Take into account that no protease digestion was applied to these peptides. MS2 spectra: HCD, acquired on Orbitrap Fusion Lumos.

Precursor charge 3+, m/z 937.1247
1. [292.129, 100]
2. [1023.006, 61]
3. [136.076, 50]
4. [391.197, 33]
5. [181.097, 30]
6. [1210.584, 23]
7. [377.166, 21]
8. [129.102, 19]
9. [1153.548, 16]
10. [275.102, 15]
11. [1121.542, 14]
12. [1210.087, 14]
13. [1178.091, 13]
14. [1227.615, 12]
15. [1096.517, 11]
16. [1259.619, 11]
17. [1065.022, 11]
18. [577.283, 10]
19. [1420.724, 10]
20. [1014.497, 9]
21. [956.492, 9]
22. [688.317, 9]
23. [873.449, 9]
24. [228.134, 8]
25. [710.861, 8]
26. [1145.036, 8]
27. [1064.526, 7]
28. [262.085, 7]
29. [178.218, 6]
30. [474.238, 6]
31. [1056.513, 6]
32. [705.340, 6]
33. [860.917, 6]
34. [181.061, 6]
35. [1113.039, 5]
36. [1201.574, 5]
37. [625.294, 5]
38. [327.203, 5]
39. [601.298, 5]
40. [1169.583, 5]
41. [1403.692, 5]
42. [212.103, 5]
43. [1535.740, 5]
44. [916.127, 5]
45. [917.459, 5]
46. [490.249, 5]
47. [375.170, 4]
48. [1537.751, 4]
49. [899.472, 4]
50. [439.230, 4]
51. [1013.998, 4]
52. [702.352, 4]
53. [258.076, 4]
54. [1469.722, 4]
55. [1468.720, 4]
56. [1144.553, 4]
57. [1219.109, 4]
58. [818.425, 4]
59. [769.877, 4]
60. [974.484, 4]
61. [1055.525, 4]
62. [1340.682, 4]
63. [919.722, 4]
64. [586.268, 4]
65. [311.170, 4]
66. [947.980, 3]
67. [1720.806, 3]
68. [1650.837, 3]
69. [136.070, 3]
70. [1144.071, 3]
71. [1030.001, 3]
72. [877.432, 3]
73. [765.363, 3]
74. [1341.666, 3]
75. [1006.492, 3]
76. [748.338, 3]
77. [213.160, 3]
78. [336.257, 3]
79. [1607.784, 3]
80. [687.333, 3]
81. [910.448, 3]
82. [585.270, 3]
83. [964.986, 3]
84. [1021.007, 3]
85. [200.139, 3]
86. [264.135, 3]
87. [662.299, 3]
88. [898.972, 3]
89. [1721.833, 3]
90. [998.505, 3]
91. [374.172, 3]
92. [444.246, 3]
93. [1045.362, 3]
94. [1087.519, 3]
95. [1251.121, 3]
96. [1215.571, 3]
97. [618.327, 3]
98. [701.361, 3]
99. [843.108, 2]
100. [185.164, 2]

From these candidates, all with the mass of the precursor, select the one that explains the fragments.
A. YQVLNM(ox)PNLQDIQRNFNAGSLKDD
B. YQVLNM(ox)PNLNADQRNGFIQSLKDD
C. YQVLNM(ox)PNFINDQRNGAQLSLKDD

Choice B, YQVLNM(ox)PNLNADQRNGFIQSLKDD. Matched b and y ions by option: 17 for A, 21 for B and 15 for C.

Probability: 0.99
Labelled peaks: y(3) at 377.17; y(4) at 490.25; y(5) at 577.28; y(6) at 705.34; y(7) at 818.43; y(12) at 1420.72; y(12)++ at 710.86; y(13) at 1535.74; y(15) at 1720.81; y(15)++ at 860.92; y(16)++ at 917.46; y(17)++ at 974.48; y(18)++ at 1023.01; y(19)++ at 1096.52; y(20)++ at 1153.55; y(21)++ at 1210.09; y(22)++ at 1259.62; b(2) at 292.13; b(3) at 391.20; b(5) at 618.33; b(6) at 765.36; y(6)-H2O at 687.33; y(6)-NH3 at 688.32; y(8)-H2O++ at 474.24; y(12)-NH3 at 1403.69; y(12)-NH3++ at 702.35; y(18)-H2O++ at 1014.00; y(18)-NH3++ at 1014.50; y(19)-CH4SO++ at 1064.53; y(19)-H2O++ at 1087.52; y(20)-CH4SO++ at 1121.54; y(20)-H2O++ at 1144.55; y(20)-NH3++ at 1145.04; y(21)-CH4SO++ at 1178.09; y(21)-NH3++ at 1201.57; y(22)-CH4SO++ at 1227.62; y(22)-NH3++ at 1251.12; b(2)-NH3 at 275.10; b(3)-NH3 at 374.17; b(5)-NH3 at 601.30; b(6)-CH4SO at 701.36; b(6)-NH3 at 748.34; a(2) at 264.14; internal VL-CO at 185.16; internal QV-CO at 200.14; internal PN at 212.10; internal VL at 213.16; internal QV at 228.13; internal NM(ox) at 262.09; internal VLN at 327.20; internal LNM(ox) at 375.17; internal PNLN at 439.23; internal SLKD at 444.25; internal PNLNAD at 625.29; Y immonium at 136.08; y(19)-CH4SO++ isotope at 1065.02; y(21)++ isotope at 1210.58